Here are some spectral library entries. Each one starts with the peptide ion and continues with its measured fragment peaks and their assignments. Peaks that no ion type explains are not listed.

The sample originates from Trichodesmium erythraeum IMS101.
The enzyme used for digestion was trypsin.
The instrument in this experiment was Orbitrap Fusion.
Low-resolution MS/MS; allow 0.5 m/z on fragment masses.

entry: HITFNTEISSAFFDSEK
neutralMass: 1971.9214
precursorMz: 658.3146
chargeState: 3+
mz: [147.03,223.07,251.04,258.06,363.07,478.05,499.17,613.22,625.22,686.28,696.20,714.20,715.32,754.21,772.22,773.29,815.31,825.24,826.28,843.38,930.24,1017.33]
y: [16,18,22,14,27,25,16,38,32,15,30,27,14,14,47,12,13,17,30,100,31,32]
ion: ["y1","a2","b2","y2-H2O","y3","y4","b4","b5","y5","a6","b6-H2O","b6","b6 13C","y6-H2O","y6","y6 13C","a7","b7-H2O or y7-H2O","b7-NH3 or y7-NH3","y7 or b7","y8","y9"]
Probability correct: 0.99

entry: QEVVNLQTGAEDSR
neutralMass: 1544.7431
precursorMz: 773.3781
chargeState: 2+
mz: [230.15,240.10,258.02,262.12,339.17,357.18,439.18,456.12,644.90,735.21,863.34,976.37,1090.42,1091.44,1189.52,1190.49,1288.59]
y: [28,35,52,100,22,66,30,23,19,54,74,28,79,27,56,40,32]
ion: ["a2","b2-H2O","b2","y2","b3-H2O","b3","b4-NH3","b4","y12(2+)","y7","y8","y9","y10","y10 13C","y11","y11 13C","y12"]
Probability correct: 0.99